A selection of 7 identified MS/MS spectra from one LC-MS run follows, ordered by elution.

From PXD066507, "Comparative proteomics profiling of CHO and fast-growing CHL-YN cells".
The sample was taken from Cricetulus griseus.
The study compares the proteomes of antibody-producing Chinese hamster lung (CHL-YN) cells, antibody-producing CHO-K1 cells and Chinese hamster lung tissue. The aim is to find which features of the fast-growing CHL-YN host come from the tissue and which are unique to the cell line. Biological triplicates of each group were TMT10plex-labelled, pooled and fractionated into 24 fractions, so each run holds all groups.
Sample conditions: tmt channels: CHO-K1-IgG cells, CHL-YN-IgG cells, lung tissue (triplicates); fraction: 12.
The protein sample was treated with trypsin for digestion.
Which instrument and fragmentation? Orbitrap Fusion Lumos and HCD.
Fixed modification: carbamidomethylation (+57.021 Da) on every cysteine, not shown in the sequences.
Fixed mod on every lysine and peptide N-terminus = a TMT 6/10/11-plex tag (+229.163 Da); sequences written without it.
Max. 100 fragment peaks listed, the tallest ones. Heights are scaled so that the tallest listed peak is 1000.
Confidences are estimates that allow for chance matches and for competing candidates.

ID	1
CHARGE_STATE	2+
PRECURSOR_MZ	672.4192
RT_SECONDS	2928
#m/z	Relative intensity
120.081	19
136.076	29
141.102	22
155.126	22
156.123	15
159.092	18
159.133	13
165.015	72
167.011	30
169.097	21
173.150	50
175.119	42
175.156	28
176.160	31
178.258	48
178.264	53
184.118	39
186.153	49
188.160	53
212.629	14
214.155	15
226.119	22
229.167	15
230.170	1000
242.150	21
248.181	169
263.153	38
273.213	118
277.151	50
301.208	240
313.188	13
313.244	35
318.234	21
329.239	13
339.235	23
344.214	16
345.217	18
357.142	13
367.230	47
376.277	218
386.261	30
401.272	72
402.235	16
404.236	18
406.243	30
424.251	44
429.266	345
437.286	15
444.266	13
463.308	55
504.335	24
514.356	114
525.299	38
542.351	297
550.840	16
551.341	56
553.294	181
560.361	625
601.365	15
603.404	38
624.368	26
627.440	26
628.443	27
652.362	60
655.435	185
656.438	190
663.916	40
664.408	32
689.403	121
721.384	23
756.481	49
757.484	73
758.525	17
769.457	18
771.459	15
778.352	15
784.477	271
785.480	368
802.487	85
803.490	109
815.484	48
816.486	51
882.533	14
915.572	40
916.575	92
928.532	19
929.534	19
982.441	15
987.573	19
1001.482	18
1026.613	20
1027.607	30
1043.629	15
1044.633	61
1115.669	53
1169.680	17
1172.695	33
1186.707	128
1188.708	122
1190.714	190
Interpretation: AQLLEPSK
Confidence: 99%
Elemental formula: C55[13C]8H108N12[15N]2O17
Error: +0.9 ppm
From protein: Developmentally-regulated GTP-binding protein 2 (Drg2, G3GVH4)
Identified fragments:
y1: 376.277
y2: 463.308
y3: 560.361
y4: 689.403
y5: 802.487
y6: 915.572
y7: 1043.629
b1: 301.208
b2: 429.266
b3: 542.351
b4: 655.435
b5: 784.477
y7-NH3: 1026.613
a1: 273.213
a2: 401.272
a3: 514.356
a4: 627.440
a5: 756.481
intact tag: 230.170

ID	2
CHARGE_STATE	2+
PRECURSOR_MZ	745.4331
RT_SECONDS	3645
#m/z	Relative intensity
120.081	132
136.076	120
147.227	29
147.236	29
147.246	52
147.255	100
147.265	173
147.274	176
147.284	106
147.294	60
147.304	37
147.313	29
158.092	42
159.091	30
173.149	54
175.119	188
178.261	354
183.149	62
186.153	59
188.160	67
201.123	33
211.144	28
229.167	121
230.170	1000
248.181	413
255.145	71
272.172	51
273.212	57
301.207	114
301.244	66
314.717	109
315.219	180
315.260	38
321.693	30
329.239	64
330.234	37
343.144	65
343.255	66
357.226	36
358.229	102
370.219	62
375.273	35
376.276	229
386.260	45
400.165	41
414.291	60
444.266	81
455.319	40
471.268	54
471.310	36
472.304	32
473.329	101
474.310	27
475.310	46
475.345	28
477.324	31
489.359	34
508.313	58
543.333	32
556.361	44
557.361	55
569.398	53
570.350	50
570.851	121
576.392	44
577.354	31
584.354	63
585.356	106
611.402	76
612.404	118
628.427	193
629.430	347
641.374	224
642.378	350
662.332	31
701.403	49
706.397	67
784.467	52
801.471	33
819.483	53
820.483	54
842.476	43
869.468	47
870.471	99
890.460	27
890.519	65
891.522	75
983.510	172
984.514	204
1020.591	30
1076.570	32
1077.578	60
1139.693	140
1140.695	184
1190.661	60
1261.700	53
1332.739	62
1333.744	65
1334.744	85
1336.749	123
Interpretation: AIYELAISQPR
Confidence: 90%
Elemental formula: C65[13C]4H113N16[15N]O19
Error: +0.9 ppm
From protein: Crooked neck-like protein 1 (Crnkl1, G3GVV2)
Identified fragments:
y1: 175.119
y2: 272.172
y7: 784.467
y9: 1076.570
b1: 301.207
b2: 414.291
b3: 577.354
b4: 706.397
b5: 819.483
b6: 890.519
y1-NH3: 158.092
y2-NH3: 255.145
b5-H2O: 801.471
a1: 273.212
imm Y: 136.076
intact tag: 230.170
b5 13C: 820.483

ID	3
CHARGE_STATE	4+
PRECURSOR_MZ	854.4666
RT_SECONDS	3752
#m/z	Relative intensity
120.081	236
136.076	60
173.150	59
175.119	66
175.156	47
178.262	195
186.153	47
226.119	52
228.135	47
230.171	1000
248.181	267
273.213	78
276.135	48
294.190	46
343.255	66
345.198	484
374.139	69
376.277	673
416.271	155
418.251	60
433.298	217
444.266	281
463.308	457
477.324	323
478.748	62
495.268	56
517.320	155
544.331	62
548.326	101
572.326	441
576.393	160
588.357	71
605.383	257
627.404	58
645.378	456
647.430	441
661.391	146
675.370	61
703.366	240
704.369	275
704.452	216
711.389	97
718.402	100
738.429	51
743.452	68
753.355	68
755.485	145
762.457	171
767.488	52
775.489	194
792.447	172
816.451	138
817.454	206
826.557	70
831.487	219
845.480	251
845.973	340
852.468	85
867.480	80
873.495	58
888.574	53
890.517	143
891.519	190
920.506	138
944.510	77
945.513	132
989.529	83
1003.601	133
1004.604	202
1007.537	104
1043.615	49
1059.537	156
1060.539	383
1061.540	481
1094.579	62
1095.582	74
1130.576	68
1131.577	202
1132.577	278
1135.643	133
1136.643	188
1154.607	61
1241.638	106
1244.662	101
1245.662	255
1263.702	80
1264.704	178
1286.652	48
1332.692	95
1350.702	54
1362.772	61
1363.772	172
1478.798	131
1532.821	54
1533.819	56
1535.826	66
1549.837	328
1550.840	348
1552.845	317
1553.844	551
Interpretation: TSVQFQSFSPTVVHPGDLQNQLAVQTK
Confidence: 99%
Elemental formula: C147[13C]8H246N38[15N]2O46
Error: +0.7 ppm
Identified fragments:
y1: 376.277
y2: 477.324
y3: 605.383
y4: 704.452
y5: 775.489
y6: 888.574
b2: 418.251
b3: 517.320
b4: 645.378
b5: 792.447
b6: 920.506
b7: 1007.537
b8: 1154.607
b9: 1241.638
y3-NH3: 588.357
y3-H2O++: 294.190
y26-H2O++: 1533.819
b7-H2O: 989.529
imm F: 120.081
intact tag: 230.171
Probable co-eluting peptide: DVQMLQDAISK [z=2] - b2 444.266, y2 463.308, b3 572.326, y3 576.393, y4 647.430, b4 703.366, y5 762.457, b5 816.451, y6 890.517, b6 944.510, y7 1003.601, b7 1059.537, b8 1130.576

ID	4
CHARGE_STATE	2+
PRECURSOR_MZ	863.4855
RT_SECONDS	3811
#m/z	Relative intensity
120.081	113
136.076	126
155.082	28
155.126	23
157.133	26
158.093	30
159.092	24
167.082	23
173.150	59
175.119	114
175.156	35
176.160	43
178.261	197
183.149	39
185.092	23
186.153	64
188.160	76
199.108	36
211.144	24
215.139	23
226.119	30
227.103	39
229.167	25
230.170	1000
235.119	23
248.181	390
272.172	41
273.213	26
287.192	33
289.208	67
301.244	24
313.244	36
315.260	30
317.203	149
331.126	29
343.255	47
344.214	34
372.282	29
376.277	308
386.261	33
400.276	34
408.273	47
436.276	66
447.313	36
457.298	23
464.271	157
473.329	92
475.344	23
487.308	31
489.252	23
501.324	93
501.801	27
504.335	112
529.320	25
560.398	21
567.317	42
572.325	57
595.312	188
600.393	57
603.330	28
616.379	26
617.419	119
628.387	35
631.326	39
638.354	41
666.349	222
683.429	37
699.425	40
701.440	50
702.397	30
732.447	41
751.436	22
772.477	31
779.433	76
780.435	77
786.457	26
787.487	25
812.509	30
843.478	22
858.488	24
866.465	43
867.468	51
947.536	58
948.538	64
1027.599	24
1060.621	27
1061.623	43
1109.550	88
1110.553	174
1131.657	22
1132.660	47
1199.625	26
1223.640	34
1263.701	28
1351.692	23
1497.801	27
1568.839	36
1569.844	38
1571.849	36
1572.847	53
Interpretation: SFMALSQDIQK
Confidence: 99%
Elemental formula: C71[13C]8H130N16[15N]2O22S
Error: +1.6 ppm
Identified fragments:
y1: 376.277
y2: 504.335
y3: 617.419
y4: 732.447
y6: 947.536
y7: 1060.621
y8: 1131.657
b1: 317.203
b2: 464.271
b3: 595.312
b4: 666.349
b5: 779.433
b6: 866.465
b8: 1109.550
y2-NH3: 487.308
y3-NH3: 600.393
y5-NH3: 843.478
a1: 289.208
a2: 436.276
a3: 567.317
a4: 638.354
a5: 751.436
int(SQD): 331.126
imm F: 120.081
intact tag: 230.170
y6 13C: 948.538

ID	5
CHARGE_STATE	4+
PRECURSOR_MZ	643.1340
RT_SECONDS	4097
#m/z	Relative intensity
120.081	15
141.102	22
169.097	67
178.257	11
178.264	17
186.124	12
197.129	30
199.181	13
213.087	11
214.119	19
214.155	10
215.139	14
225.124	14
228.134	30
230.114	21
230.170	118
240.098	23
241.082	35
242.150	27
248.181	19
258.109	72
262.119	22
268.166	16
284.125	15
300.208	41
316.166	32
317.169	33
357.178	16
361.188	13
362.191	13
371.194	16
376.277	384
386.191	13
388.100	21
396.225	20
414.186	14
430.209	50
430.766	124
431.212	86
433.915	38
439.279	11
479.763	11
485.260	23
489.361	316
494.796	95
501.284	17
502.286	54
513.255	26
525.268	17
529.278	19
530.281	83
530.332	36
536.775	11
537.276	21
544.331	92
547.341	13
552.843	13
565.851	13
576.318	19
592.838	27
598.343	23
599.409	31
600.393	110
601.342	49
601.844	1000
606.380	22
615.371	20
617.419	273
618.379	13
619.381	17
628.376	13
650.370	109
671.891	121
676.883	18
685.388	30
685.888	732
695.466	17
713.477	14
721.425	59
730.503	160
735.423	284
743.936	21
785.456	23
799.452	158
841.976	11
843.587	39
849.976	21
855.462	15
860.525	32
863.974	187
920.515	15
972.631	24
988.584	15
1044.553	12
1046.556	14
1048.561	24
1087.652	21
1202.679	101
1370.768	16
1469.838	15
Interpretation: ASKDQVDPAVQELLQLK
Confidence: 99%
Elemental formula: C106[13C]12H200N25[15N]3O34
Error: -1.0 ppm
Identified fragments:
y1: 376.277
y2: 489.361
y3: 617.419
y4: 730.503
y5: 843.587
y6: 972.631
b4: 860.525
b4++: 430.766
b5: 988.584
b5++: 494.796
b6: 1087.652
b6++: 544.331
b7: 1202.679
b7++: 601.844
b8++: 650.370
b9: 1370.768
b9++: 685.888
b10: 1469.838
b10++: 735.423
b11++: 799.452
b12++: 863.974
b13++: 920.515
y3-H2O: 599.409
y4-NH3: 713.477
b7-H2O++: 592.838
b9-H2O++: 676.883
b12-NH3++: 855.462
int(PA-CO): 141.102
int(PA): 169.097
int(DP): 213.087
int(LQ-CO): 214.155
int(QV): 228.134
int(QE-CO): 230.114
int(QE-H2O): 240.098
int(LQ): 242.150
int(QE): 258.109
int(PAV): 268.166
int(DPA): 284.125
int(VQE): 357.178
int(QEL): 371.194
int(PAVQ): 396.225
int(PAVQE): 525.268
intact tag: 230.170

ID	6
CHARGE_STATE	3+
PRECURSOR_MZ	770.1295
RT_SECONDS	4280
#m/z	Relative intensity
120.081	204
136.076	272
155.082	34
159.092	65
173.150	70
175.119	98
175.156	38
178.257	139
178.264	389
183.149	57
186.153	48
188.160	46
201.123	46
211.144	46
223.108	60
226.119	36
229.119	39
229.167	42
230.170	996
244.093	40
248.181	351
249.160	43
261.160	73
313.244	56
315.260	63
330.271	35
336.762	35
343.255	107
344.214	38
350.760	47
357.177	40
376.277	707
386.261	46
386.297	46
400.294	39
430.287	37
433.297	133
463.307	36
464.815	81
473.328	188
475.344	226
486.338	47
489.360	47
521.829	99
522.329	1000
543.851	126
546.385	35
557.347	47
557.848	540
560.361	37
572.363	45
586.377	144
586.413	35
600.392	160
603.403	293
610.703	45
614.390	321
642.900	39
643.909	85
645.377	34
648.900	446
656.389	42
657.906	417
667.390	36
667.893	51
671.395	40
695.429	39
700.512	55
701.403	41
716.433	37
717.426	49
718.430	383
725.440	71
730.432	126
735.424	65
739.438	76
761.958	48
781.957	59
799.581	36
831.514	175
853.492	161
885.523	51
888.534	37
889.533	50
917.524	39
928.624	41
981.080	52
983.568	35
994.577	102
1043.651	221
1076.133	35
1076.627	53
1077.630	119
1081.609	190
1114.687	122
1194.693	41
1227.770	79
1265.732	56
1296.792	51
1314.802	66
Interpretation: LKVEDALSYLDQVK
Confidence: 99%
Elemental formula: C97[13C]12H181N20[15N]3O30
Error: +0.4 ppm
From protein: Paired amphipathic helix protein Sin3a (Sin3a, G3H0F0)
Identified fragments:
y1: 376.277
y2: 475.344
y3: 603.403
y4: 718.430
y5: 831.514
y6: 994.577
y7: 1081.609
y8: 1194.693
y9: 1265.732
y13++: 983.568
b1: 343.255
b2: 700.512
b2++: 350.760
b3: 799.581
b3++: 400.294
b4: 928.624
b4++: 464.815
b5: 1043.651
b5++: 522.329
b6: 1114.687
b6++: 557.848
b7: 1227.770
b7++: 614.390
b8: 1314.802
b8++: 657.906
b9++: 739.438
b11++: 853.492
b12++: 917.524
y3-NH3: 586.377
y4-NH3: 701.403
b8-H2O: 1296.792
b8-H2O++: 648.900
b9-H2O++: 730.432
a1: 315.260
int(LS): 201.123
int(VE): 229.119
int(DQ): 244.093
int(LDQ): 357.177
imm Y: 136.076
intact tag: 230.170

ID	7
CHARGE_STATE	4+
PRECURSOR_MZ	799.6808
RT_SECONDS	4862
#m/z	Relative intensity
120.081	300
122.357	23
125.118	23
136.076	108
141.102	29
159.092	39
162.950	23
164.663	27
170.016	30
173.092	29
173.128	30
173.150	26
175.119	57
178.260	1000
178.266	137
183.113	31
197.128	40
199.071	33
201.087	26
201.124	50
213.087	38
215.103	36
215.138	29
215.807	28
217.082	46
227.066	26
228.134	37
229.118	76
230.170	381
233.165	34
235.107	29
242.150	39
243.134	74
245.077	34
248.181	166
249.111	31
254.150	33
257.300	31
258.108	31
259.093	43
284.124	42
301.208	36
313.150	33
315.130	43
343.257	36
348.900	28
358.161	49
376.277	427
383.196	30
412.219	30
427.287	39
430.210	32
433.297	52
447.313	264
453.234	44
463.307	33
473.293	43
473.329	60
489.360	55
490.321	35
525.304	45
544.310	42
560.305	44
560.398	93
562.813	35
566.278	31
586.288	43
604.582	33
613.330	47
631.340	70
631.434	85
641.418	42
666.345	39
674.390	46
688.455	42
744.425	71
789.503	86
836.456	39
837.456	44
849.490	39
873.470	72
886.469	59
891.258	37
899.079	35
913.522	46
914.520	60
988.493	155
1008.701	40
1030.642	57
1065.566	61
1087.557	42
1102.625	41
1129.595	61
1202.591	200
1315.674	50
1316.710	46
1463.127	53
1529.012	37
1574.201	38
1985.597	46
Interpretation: AGWSLEDVDLFEINEAFAAVSAAIAK
Confidence: 99%
Elemental formula: C141[13C]8H229N31[15N]2O44
Error: +1.1 ppm
From protein: Acetyl-CoA acetyltransferase, cytosolic (LOC100760000, G3HGP4)
Identified fragments:
y1: 376.277
y2: 447.313
y3: 560.398
y4: 631.434
y6: 789.503
y9: 1030.642
b1: 301.208
b3: 544.310
b4: 631.340
b5: 744.425
b6: 873.470
b7: 988.493
b8: 1087.557
b9: 1202.591
b10: 1315.674
b4-H2O: 613.330
int(AAV): 242.150
int(NEA): 315.130
int(LED): 358.161
imm F: 120.081
imm W: 159.092
intact tag: 230.170